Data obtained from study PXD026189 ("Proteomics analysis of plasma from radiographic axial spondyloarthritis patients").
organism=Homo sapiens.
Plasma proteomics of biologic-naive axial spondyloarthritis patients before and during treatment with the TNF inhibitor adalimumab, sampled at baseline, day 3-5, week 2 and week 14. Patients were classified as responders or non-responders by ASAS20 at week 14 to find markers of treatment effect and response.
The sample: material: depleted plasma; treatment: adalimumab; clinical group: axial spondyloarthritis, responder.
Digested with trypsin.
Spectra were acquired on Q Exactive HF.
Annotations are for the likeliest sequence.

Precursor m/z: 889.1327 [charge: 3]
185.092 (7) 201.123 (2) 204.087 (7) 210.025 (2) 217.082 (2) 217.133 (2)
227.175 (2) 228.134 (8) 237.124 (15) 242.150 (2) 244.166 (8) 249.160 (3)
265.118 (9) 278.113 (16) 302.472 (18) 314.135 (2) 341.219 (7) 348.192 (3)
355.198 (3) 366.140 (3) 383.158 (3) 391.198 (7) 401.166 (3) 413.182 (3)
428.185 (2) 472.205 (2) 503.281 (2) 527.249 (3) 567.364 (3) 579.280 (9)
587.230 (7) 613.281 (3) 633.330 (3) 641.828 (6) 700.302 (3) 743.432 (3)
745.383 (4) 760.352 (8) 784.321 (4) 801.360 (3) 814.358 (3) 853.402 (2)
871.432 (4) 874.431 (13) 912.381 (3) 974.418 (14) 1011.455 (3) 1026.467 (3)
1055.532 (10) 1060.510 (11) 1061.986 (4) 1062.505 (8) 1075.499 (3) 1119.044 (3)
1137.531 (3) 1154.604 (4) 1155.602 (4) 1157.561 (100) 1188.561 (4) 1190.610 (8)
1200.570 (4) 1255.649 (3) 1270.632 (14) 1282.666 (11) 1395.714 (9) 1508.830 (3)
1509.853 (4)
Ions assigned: {"503.281": "y4", "745.383": "y6 +QN", "874.431": "y7 +E", "1060.510": "y8 +W", "1157.561": "y9 +P", "579.280": "y9++", "1270.632": "y10 +L", "185.092": "b2 +SP", "401.166": "b4 +SQ(+0.98)", "472.205": "b5 +A", "587.230": "b6 +D", "700.302": "b7 +I", "814.358": "b8 +N", "1055.532": "b10 +KI", "1154.604": "b11 +V", "1282.666": "b12 +Q", "641.828": "b12++", "1508.830": "b14 +IL", "383.158": "b4-H2O", "633.330": "b12-NH3++", "217.082": "internal-SQ(+0.98)", "227.175": "internal-IL", "228.134": "internal-IN", "242.150": "internal-QI", "314.135": "internal-PSQ(+0.98)", "341.219": "internal-IVQ", "413.182": "internal-PWE", "613.281": "internal-PSQ(+0.98)ADI", "784.321": "internal-PWEQNE", "1155.602": "b11 isotope"}
Proposed peptide: SPSQ(+0.98)ADINKIVQILPWEQNEQVK (probable)
Formula: C118H189N31O39
Theoretical neutral mass: 2664.3759 Da
Share of listed intensity explained: 56%
Backbone bonds with an ion: 15 of 22
Species: Homo sapiens
Residues whose order the peaks leave open: S1-P2, S3-Q4, K9-I10, Q18-N19, E20-K23